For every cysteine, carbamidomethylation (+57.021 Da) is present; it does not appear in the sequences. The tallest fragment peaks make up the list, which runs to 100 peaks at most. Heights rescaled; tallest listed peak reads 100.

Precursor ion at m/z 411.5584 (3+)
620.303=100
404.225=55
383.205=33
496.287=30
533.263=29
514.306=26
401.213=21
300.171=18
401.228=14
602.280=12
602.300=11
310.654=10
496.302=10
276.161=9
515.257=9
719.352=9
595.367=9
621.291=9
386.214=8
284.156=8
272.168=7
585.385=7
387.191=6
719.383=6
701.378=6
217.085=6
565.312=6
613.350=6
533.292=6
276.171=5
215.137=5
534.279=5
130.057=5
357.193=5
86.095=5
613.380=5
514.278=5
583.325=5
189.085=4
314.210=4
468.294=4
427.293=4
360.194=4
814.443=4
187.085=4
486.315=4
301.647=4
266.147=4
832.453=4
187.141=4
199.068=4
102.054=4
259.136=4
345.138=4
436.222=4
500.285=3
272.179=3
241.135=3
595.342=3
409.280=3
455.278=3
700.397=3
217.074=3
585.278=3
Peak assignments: 86.095 is imm L/I, 102.054 is imm E, 259.136 is y2-NH3, 272.179 is a2, 276.171 is y2, 300.171 is b2, 301.647 is y5-H2O++, 310.654 is y5++, 314.210 is int(TLV), 360.194 is y6++, 383.205 is b3-H2O, 386.214 is y3-H2O, 387.191 is y3-NH3, 401.213 is b3, 404.225 is y3, 496.287 is b4-H2O, 500.285 is int(WTLV), 514.306 is b4, 515.257 is y4-H2O, 533.263 is y4, 595.367 is b5-H2O, 602.280 is y5-H2O, 613.380 is b5, 620.303 is y5, 700.397 is b6, 814.443 is y7-H2O, 832.453 is y7
ID: LWTLVSEQTR (confidence 0.99)
Precursor mass error: -2.2 ppm | Intensity explained: 67%

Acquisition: The material is from Homo sapiens. Peptides were generated by digestion with trypsin. Spectra from TripleTOF 5600.